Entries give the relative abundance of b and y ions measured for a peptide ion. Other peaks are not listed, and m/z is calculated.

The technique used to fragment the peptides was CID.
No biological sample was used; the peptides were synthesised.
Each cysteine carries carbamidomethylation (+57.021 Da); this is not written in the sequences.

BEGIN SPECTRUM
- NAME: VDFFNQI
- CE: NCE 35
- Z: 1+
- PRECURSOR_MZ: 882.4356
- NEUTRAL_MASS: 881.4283
                 mz  Relative intensity          assignment
===========================================================
            783.367                   1                  y6
            751.341                 100                  b6
            668.340                  19                  y5
            623.282                  32                  b5
            521.272                   8                  y4
            509.239                   4                  b4
            374.203                  11                  y3
            362.171                   3                  b3
END SPECTRUM

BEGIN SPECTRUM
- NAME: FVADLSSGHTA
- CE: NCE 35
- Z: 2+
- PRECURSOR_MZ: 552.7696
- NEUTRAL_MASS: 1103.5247
                 mz  Relative intensity          assignment
===========================================================
            957.464                   1                 y10
            914.437                   3                  b9
            858.395                 100                  y9
            787.358                  19                  y8
            720.356                   3                  b7
            672.331                  14                  y7
            633.324                   8                  b6
            559.247                  11                  y6
            546.292                   4                  b5
            508.246                   7             b10(2+)
            479.235                   1             y10(2+)
            472.215                  15                  y5
            457.722                   1              b9(2+)
            433.208                   8                  b4
            429.701                   3              y9(2+)
            385.183                   6                  y4
            328.162                   2                  y3
            318.181                   7                  b3
            247.144                  25                  b2
            191.103                   2                  y2
END SPECTRUM

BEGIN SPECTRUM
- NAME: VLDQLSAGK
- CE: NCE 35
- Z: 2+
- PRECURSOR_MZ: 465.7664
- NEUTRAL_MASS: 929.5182
                 mz  Relative intensity          assignment
===========================================================
            831.457                   9                  y8
            784.420                   2                  b8
            727.398                   2                  b7
            718.373                 100                  y7
            656.361                   2                  b6
            603.346                   9                  y6
            569.329                   6                  b5
            475.287                   6                  y5
            456.245                  34                  b4
            416.232                   6              y8(2+)
            362.203                  12                  y4
            359.690                   2              y7(2+)
            328.187                   5                  b3
            275.171                   4                  y3
            213.160                  22                  b2
            204.134                   3                  y2
            147.113                   1                  y1
END SPECTRUM

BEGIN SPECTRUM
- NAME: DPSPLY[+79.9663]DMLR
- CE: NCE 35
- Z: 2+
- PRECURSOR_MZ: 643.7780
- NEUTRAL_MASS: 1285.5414
                 mz  Relative intensity          assignment
===========================================================
           1112.437                   2                  b9
           1074.469                   7                  y8
            999.353                   1                  b8
            987.437                  59                  y7
            890.384                   7                  y6
            868.312                   2                  b7
            777.300                  11                  y5
            753.286                   4                  b6
            586.265                  23              y9(2+)
            537.738                  63              y8(2+)
            534.270                   9                  y4
            510.256                   4                  b5
            494.222                 100              y7(2+)
            445.696                   7              y6(2+)
            419.243                   7                  y3
            397.172                   2                  b4
            300.119                  16                  b3
            288.203                   1                  y2
            213.087                   6                  b2
END SPECTRUM